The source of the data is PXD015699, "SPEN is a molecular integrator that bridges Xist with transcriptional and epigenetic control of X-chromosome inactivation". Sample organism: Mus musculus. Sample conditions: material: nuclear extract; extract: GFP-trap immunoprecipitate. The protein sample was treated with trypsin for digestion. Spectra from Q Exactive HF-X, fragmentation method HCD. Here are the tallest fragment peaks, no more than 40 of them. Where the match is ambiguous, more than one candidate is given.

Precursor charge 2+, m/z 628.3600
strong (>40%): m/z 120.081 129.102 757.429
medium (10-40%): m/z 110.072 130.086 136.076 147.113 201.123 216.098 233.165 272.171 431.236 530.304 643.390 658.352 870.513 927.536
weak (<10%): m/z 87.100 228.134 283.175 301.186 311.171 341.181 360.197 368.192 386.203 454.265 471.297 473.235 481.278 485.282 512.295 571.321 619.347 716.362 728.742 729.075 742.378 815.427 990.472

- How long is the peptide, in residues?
  13 residues in total.

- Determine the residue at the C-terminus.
  R = arginine.

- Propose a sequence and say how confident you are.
  AGSLGINLVAANR 99%

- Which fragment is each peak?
  b_3 216.098
b_4-H2O 311.171
y_3 360.197
b_5-H2O 368.192
b_5 386.203
y_4 431.236
b_6-H2O 481.278
y_5 530.304
y_6 643.390
y_7 757.429
y_8 870.513
y_9 927.536

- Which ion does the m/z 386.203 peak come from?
  m/z 386.203: b_5, the first 5 residues (AGSLG), charge 1+.

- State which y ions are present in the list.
  y3, y4, y5, y6, y7, y8 and y9.